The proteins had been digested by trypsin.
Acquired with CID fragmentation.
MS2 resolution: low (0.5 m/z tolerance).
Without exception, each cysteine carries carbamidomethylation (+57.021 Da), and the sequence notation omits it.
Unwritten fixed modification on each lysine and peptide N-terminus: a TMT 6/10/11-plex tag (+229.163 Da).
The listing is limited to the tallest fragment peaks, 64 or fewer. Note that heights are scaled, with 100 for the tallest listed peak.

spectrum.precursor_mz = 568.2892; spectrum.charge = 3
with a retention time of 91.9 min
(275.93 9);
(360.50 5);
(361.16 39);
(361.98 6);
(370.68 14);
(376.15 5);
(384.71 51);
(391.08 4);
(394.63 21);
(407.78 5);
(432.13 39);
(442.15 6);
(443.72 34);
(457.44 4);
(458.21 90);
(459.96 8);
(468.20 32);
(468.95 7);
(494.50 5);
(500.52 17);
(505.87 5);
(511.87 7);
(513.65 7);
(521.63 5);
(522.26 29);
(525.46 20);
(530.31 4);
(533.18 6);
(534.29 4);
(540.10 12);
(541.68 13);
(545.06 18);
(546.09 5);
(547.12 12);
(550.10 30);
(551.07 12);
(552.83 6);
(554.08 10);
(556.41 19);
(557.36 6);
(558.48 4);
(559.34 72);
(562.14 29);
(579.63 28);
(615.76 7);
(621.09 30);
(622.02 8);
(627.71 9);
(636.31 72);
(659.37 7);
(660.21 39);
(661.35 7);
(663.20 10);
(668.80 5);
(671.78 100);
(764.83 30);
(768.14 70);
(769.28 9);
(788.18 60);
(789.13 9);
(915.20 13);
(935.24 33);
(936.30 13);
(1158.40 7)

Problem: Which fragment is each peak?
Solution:
y2 +WR	361.16
y3 +A	432.13
y4 +L	545.06
y5 +D	660.21
y6 +Q	788.18
y6 2+	394.63
y7 +F	935.24
y7 2+	468.20
y8 2+ +F	541.68
b3 +YNN	621.09
b4 +F	768.14
b5 +F	915.20
b5 2+	458.21
b6 2+ +Q	522.26
b7 +D	1158.40
b7 2+	579.63
b8 2+ +L	636.31
b9 2+ +A	671.78
b10 2+ +W	764.83
precursor-H2O 3+	562.14
y2 isotope	361.98
y4 isotope	546.09
b3 isotope	622.02
y5 isotope	661.35
b4 isotope	769.28
y6 isotope	789.13
y7 isotope	936.30

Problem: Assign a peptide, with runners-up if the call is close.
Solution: YNNFFQDLAWR (prob. 0.99)

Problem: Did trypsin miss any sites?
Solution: No.

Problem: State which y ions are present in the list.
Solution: y2, y3, y4, y5, y6, y7 and y8.

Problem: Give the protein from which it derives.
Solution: Phosphofurin acidic cluster sorting protein 2 (Pacs2, Q3V3Q7), residues 576 to 586.

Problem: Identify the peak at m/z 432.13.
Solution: m/z: 432.13 | Ion: y3 | Description: the last 3 residues (AWR), charge 1+